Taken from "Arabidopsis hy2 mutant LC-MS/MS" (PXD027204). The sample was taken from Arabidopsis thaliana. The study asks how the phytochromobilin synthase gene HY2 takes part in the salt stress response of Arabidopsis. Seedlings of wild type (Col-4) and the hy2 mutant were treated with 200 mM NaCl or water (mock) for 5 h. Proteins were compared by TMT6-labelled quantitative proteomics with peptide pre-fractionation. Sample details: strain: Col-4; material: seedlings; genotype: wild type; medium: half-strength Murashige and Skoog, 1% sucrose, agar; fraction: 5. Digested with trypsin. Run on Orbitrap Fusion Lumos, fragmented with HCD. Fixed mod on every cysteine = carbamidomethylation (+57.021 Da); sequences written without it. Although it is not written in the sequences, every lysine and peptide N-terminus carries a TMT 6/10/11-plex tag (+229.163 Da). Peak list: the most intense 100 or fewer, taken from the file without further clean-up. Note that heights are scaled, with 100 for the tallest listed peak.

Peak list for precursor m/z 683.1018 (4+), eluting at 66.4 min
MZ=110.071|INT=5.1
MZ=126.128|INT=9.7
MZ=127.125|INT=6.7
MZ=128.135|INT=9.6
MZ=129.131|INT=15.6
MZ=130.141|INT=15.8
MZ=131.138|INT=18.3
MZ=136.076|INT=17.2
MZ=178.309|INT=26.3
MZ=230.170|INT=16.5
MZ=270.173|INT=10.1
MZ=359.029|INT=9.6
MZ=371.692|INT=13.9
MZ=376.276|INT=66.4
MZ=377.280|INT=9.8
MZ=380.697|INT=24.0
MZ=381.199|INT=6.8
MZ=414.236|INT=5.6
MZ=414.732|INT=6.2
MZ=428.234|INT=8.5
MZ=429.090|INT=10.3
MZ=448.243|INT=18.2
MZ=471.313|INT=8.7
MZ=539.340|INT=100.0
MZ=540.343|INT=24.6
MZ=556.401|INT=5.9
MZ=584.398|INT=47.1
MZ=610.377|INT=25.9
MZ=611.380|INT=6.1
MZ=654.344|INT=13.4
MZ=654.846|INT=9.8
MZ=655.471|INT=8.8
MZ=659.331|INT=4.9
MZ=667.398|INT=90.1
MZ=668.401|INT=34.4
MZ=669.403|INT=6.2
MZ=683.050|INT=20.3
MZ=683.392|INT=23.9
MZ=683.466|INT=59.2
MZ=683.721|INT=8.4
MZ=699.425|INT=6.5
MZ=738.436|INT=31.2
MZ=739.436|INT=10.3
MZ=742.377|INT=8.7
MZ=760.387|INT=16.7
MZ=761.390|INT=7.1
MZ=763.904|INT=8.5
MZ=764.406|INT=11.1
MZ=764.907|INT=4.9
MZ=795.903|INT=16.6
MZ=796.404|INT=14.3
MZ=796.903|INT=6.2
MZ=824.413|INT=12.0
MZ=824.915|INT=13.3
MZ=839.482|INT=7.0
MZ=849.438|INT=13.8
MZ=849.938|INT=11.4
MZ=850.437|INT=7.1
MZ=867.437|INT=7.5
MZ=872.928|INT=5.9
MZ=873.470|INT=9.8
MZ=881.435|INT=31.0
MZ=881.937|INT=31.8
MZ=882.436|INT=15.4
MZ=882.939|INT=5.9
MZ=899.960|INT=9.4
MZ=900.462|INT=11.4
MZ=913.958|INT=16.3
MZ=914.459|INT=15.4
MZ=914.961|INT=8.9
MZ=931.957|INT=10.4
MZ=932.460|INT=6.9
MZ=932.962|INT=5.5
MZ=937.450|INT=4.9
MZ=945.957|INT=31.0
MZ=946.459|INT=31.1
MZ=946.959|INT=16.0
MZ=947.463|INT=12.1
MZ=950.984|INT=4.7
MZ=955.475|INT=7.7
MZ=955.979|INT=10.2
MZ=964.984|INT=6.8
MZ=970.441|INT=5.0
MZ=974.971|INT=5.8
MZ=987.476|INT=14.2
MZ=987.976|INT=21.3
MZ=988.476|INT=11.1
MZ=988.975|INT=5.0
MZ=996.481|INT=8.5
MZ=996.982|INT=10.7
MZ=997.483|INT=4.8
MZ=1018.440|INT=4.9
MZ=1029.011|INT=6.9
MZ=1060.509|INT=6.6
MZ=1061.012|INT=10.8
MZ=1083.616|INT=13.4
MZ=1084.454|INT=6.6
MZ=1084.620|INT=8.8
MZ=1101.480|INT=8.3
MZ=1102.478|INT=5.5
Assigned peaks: 376.276 y1 +K | 539.340 y2 +Y | 270.173 y2^2 | 610.377 y3 +A | 667.398 y4 +G | 738.436 y5 +A | 839.482 y6 +T | 448.243 b2 +AM(ox) | 760.387 b5 +PNT | 873.470 b6 +L | 654.344 b9^2 +MFR | 795.903 b12^2 +PAD | 824.413 b13^2 +G | 881.435 b14^2 +N | 945.957 b15^2 +E | 996.481 b16^2 +T | 1060.509 b18^2 +AG | 742.377 b5-H2O | 987.476 b7-NH3 | 872.928 b14-NH3^2 | 937.450 b15-NH3^2 | 987.976 b16-NH3^2 | 136.076 imm(Y) | 230.170 cleaved tag | 126.128 reporter ion | 127.125 reporter ion | 128.135 reporter ion | 129.131 reporter ion | 130.141 reporter ion | 131.138 reporter ion | 377.280 y1+i | 540.343 y2+i | 611.380 y3+i | 654.846 b9^2+i | 668.401 y4+i | 669.403 y4+2i | 739.436 y5+i | 761.390 b5+i | 796.404 b12^2+i | 796.903 b12^2+2i | 824.915 b13^2+i | 881.937 b14^2+i | 882.436 b14^2+2i | 882.939 b14^2+3i | 946.459 b15^2+i | 946.959 b15^2+2i | 947.463 b15^2+3i | 988.476 b16-NH3^2+i | 988.975 b16-NH3^2+2i | 996.982 b16^2+i | 997.483 b16^2+2i | 1061.012 b18^2+i
Candidate: AM(ox)PNTLMFRPADGNETAGAYK
Certainty: very strong
Calculated monoisotopic mass: 2728.3719 Da
Intensity explained: 63%
Cleavages seen: 13 of 20
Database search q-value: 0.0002
Observed mass: 2728.378 Da
Order not shown by the fragments: A1-M2, P3-T5, M7-R9, P10-D12